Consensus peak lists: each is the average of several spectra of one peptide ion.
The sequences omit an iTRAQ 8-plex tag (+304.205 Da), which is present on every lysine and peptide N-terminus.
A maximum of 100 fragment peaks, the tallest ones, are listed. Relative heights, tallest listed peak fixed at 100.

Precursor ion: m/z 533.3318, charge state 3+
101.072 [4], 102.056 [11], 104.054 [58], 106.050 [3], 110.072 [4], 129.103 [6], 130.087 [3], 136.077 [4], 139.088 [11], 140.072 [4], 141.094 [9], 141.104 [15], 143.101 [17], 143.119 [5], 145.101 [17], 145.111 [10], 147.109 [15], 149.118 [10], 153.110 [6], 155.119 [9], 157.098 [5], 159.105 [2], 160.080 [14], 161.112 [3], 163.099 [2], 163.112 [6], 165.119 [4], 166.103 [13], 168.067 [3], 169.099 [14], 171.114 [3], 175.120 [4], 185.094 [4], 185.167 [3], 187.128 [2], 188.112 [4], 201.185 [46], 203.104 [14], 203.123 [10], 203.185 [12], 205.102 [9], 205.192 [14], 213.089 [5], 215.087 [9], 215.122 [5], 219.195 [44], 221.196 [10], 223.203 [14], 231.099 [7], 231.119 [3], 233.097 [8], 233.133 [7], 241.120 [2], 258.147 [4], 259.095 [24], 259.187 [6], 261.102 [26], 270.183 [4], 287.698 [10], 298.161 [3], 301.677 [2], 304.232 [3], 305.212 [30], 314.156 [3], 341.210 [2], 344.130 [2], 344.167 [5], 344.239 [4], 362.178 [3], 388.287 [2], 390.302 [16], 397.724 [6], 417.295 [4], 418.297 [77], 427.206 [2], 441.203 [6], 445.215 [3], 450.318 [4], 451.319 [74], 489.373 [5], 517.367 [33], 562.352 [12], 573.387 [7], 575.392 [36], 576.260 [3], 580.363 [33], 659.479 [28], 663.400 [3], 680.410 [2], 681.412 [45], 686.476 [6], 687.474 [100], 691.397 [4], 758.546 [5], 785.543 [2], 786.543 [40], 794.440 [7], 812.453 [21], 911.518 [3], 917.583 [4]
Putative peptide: LVGLVMTEK
Posterior probability: 0.99
Runners-up: none
Modifications: only the fixed ones
Calculated mass: 1596.9734 Da
Cleavages seen: 7 of 8
Species: Escherichia coli
Fragment matches: b4 687.474 | b1 418.297 | y1 451.319 | immonium M 104.054 | y3 681.412 | b5 786.543 | y2 580.363 | b2 517.367 | cleaved tag 305.212 | a4 659.479 | y4 812.453 | a1 390.302 | internal TE-CO 203.104 | y2-H2O 562.352 | immonium E 102.056 | internal VM-CO 203.123 | internal MT-H2O 215.087 | internal MT-CO 205.102 | internal MT 233.097 | y4-H2O 794.440 | internal TE 231.099 | internal VG-CO 129.103 | y4-H2O++ 397.724 | internal VG 157.098 | internal TE-H2O 213.089 | a2 489.373 | a5 758.546 | internal GL-CO 143.119 | internal VGL 270.183 | b6 917.583 | y3-H2O 663.400 | y5 911.518 | internal VM 231.119 | internal GL 171.114 | y3++ 341.210

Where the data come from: Species: Escherichia coli. Note that fragmentation was by HCD.